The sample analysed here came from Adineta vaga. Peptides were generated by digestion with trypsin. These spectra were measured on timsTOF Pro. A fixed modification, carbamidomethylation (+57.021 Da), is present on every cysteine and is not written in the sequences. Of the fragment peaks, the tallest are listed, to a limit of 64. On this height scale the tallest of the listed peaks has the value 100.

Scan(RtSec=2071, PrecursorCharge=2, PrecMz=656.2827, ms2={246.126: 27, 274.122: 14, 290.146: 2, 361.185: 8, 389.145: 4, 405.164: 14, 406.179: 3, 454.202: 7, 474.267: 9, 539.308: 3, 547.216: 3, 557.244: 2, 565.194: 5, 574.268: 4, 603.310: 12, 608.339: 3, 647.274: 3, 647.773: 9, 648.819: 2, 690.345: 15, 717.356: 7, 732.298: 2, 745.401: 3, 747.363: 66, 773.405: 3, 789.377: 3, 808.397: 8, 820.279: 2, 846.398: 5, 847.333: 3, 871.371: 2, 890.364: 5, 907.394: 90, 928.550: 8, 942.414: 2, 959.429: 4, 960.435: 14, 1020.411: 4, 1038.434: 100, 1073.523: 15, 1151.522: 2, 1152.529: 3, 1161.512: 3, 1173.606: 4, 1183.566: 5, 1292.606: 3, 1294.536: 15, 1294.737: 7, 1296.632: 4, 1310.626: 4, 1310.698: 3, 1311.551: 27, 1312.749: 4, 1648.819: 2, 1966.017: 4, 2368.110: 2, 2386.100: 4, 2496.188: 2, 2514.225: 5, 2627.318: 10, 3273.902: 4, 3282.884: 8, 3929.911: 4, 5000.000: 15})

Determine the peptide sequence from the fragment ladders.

Precursor m/z = 656.2827, charge = 2+, neutral mass = 1310.551 Da.

Stepping through the y ions from the C-terminus, beginning from water plus a proton (19.018):
y2 290.146: +271.128 = possibly D + R (order not shown)
y3 361.185: +71.039 = A
y4 474.267: +113.082 = L/I
y5 603.310: +129.043 = E
y6 690.345: +87.035 = S
y7 747.363: +57.018 = G
y8 907.394: +160.031 = C(+57.02)
y9 1038.434: +131.040 = M
y10 1151.522: +113.088 = L/I
The last y ion falls 160.04 short of MH+, which corresponds to C(+57.02)

Here is the b series, read from the N-terminus and starting from a proton (1.007):
b2 274.122: +273.115 = possibly C(+57.02) + L/I, or S + W (order not shown)
b3 405.164: +131.042 = M
b4 565.194: +160.030 = C(+57.02)

Reading, N- to C-terminus: CLMCGSELA{271.128} (unresolved stretches are given as masses). Each L may be isoleucine.

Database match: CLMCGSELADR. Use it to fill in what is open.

- DR: calculated 271.128, observed 271.128
Peptide mass: 1310.542 Da (calculated).

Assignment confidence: 0.99
Ion assignments: y9 1038.434; y8 907.394; y7 747.363; a2 246.126; precursor 1311.551; y6 690.345; b2 274.122; b3 405.164; y5 603.310; y4 474.267; y3 361.185; y8++ 454.202; b4 565.194; y8-NH3 890.364; precursor-H2O++ 647.274; y10 13C 1152.529; b7-H2O 820.279; y2 290.146; y10 1151.522